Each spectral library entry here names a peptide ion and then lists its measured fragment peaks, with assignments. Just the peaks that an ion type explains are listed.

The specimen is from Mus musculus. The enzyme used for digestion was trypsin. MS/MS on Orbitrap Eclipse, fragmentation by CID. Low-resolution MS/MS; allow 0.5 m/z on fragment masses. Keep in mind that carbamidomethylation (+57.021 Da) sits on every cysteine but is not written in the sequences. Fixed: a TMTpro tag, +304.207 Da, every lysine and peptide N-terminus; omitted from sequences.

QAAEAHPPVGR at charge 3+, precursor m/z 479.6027
263.13 105 y5^2
331.48 70 y3
367.19 71 y7^2
428.15 91 y4
432.00 77 y8^2
456.90 435 b6^2
467.65 207 y9^2
525.54 999 y5
558.53 70 b3-NH3
632.02 90 b10^2
704.45 199 b4
775.54 414 b5
912.46 81 b6
ID confidence: 99%

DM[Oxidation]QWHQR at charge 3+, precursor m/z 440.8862
159.01 24 W immonium
175.02 35 y1
303.09 61 y2
313.83 45 y4^2
419.78 999 b1
423.17 28 y3-NH3
435.09 115 precursor-H2O^3
567.15 24 b2
573.78 70 b6^2
626.35 53 y4
695.35 77 b3
ID confidence: 99%

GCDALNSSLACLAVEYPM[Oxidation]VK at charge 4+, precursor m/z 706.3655
397.81 909 y4^2
451.51 999 y1
452.54 142 y1+i
479.45 788 y5^2
550.42 182 y2
593.40 515 y7^2
628.98 461 y8^2
637.17 150 b3
647.48 473 b10^2
679.41 203 y3-H2O
697.31 156 y3
727.37 120 b11^2
765.46 406 y10^2
783.94 263 b12^2
794.50 543 y4
800.93 507 y11^2
819.41 621 b13^2
821.41 231 b5
857.49 256 y12^2
869.25 647 b14^2
933.61 805 b15^2
944.50 117 y14^2
1015.01 386 b16^2
ID confidence: 99%